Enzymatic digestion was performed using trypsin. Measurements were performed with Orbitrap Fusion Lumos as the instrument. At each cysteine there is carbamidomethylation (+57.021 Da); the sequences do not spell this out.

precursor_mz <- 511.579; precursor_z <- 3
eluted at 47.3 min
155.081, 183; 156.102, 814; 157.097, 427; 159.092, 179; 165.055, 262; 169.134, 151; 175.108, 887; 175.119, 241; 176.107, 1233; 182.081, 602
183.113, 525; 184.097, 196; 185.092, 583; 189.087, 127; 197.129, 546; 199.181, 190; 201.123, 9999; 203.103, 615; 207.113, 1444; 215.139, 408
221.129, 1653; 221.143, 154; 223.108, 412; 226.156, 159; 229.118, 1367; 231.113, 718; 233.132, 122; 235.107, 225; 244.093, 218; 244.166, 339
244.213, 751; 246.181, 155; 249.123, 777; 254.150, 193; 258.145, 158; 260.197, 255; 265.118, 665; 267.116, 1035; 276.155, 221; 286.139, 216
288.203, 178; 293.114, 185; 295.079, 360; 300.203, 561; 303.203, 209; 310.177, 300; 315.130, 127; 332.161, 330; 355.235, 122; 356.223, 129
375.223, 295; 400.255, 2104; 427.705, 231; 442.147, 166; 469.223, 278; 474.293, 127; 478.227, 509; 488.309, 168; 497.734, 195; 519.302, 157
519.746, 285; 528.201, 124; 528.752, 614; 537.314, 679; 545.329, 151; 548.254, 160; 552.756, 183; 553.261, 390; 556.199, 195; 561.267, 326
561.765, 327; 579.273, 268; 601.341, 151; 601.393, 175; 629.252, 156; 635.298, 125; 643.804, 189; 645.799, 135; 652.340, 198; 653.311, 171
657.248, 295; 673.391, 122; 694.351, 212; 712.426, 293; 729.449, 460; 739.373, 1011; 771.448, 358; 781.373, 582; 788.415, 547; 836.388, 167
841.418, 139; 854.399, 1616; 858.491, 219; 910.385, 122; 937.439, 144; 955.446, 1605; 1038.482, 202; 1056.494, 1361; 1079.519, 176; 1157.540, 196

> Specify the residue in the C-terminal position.
That is lysine (K).

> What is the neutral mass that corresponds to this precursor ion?
1531.715 Da; that is (m/z − 1.00728) times 3.

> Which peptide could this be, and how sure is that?
DIFTTTDSDHPGVK
Probability: 0.99

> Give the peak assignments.
155.08 is internal PG; 157.10 is internal GV; 175.11 is internal TT-28; 185.09 is internal TT-18; 201.12 is a2; 203.10 is internal TT; 221.13 is internal FT-28; 229.12 is b2; 231.11 is internal FT-18; 246.18 is y2; 249.12 is internal FT; 254.15 is internal PGV; 303.20 is y3; 400.26 is y4; 427.71 is y8^2+; 469.22 is y9-18^2+; 478.23 is y9^2+; 519.75 is y10-18^2+; 528.75 is y10^2+; 537.31 is y5; 579.27 is y11^2+; 643.80 is y12-18^2+; 652.34 is y6; 739.37 is y7; 836.39 is y8-18; 854.40 is y8; 937.44 is y9-18; 955.45 is y9; 1038.48 is y10-18; 1056.49 is y10; 1157.54 is y11
Another precursor seems to contribute: YEQLLVEK (2+, m/z 511.28): 276.16 is y2; 293.11 is b2; 375.22 is y3; 488.31 is y4; 601.39 is y5; 729.45 is y6; 858.49 is y7